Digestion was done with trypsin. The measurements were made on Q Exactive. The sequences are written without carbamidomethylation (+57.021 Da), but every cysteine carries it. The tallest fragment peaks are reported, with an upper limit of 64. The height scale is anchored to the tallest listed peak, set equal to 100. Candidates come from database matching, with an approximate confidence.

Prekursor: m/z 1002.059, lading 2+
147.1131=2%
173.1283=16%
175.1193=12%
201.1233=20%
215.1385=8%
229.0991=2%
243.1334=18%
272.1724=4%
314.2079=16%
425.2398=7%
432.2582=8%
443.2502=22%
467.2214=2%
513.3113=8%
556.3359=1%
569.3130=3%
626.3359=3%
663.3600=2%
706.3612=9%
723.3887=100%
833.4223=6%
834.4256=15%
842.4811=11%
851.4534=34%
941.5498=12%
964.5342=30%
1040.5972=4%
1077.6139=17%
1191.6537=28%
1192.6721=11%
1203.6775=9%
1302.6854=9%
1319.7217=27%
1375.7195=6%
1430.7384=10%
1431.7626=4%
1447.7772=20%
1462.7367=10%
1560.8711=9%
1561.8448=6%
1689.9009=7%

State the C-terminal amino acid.
That is arginine (R).

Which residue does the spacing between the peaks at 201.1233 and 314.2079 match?
A residue mass of 113.0841, that of leucine or isoleucine (L/I), matches the observed gap of 113.0846.

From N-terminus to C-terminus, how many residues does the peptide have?
Number of residues: 18.

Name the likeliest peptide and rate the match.
SLIELQQNLIQPGHGLSR, probability 99%

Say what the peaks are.
723.3887 y7
851.4534 y8
964.5342 y9
1191.6537 y11
1319.7217 y12
443.2502 b4
201.1233 b2
1447.7772 y13
243.1334 internal IE
1077.6139 y10
173.1283 a2
314.2079 b3
834.4256 y8-NH3
175.1193 y1
1430.7384 y13-NH3
706.3612 y7-NH3
1302.6854 y12-NH3
1560.8711 y14
432.2582 y4
215.1385 internal IE-CO
425.2398 b4-H2O
1689.9009 y15
569.3130 y5
626.3359 y6
556.3359 b5

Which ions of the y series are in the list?
y1, y4, y5, y6, y7, y8, y9, y10, y11, y12, y13, y14 and y15.

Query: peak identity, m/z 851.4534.
Peak m/z 851.4534 -> y8: the last 8 residues (QPGHGLSR), charge 1+.

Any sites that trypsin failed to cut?
None present.

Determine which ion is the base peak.
m/z 723.3887 is y7: the last 7 residues (PGHGLSR), charge 1+.